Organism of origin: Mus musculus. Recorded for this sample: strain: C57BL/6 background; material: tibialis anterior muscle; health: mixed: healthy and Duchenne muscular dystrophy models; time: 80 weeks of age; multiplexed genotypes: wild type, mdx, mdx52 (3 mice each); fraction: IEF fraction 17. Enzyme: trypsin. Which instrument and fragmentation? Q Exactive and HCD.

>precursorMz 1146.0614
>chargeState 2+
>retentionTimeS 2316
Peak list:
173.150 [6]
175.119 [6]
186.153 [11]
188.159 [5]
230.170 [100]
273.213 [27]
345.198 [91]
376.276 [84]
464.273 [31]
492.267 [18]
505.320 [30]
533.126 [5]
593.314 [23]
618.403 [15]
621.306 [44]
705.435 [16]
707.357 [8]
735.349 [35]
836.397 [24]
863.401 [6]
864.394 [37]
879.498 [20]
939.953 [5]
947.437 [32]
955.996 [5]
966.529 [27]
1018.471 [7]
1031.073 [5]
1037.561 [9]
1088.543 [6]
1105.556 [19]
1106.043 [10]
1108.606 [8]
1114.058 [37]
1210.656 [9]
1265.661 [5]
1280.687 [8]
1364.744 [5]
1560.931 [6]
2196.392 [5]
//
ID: [TMT6plex]-DFENEM[Oxidation]ATAASSSSLEK[TMT6plex], firm
Modifications: a TMT 6/10/11-plex tag on the N-terminus, oxidation on M6 and a TMT 6/10/11-plex tag on K17; Elemental formula: C90[13C]8H157N21[15N]2O37S; Precursor mass error: +1.8 ppm; Bond coverage: 14 of 16; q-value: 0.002; Peptide ends: one end was not made by the enzyme
Fragment assignments: 376.276: y(1), 505.320: y(2), 618.403: y(3), 705.435: y(4), 879.498: y(6), 966.529: y(7), 1037.561: y(8), 1108.606: y(9), 1280.687: y(11), 345.198: b(1), 492.267: b(2), 621.306: b(3), 735.349: b(4), 864.394: b(5), 947.437: b(6)-CH4SO, 1018.471: b(7)-CH4SO, 464.273: a(2), 593.314: a(3), 707.357: a(4), 836.397: a(5), 1114.058: precursor-CH4SO^2, 230.170: intact tag